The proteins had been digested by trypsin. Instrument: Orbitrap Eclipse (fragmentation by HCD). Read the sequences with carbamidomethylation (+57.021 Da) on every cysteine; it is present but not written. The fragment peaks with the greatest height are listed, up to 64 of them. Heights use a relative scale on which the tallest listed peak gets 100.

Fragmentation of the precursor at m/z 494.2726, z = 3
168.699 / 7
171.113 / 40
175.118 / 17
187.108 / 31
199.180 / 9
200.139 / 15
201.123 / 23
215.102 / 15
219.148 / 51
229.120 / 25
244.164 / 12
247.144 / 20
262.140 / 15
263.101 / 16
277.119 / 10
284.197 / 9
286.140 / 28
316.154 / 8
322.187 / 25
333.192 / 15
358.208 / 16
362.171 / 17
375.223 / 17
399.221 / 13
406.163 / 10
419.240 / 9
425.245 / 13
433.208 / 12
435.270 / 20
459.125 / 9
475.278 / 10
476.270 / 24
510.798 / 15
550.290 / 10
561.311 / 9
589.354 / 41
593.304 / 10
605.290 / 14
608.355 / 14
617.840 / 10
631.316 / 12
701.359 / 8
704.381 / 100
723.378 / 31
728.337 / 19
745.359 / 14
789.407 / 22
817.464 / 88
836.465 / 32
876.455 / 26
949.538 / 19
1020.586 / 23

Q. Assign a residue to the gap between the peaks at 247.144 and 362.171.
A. It works out to 115.027, which fits aspartate (D) (residue mass 115.027).

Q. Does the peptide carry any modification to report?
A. The answer is no.

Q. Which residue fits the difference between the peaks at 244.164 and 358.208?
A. Difference 114.044, in line with asparagine (N) (residue mass 114.043).

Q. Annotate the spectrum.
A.
244.164 y2
358.208 y3
608.355 y5
723.378 y6
836.465 y7
949.538 y8
475.278 y8^2
1020.586 y9
510.798 y9^2
617.840 y11^2
247.144 b2
362.171 b3
219.148 a2
284.197 internal VAL
286.140 internal DVA
399.221 internal DVAL
433.208 internal FDVA

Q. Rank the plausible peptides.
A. VFDVALLDLHNPK, probability 0.99

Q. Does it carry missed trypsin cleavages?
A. It has none.

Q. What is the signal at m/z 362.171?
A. For m/z 362.171, the assignment is b3: the first 3 residues (VFD), charge 1+.

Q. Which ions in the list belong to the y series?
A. y2, y3, y5, y6, y7, y8, y9 and y11.

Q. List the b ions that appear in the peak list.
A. b2 and b3.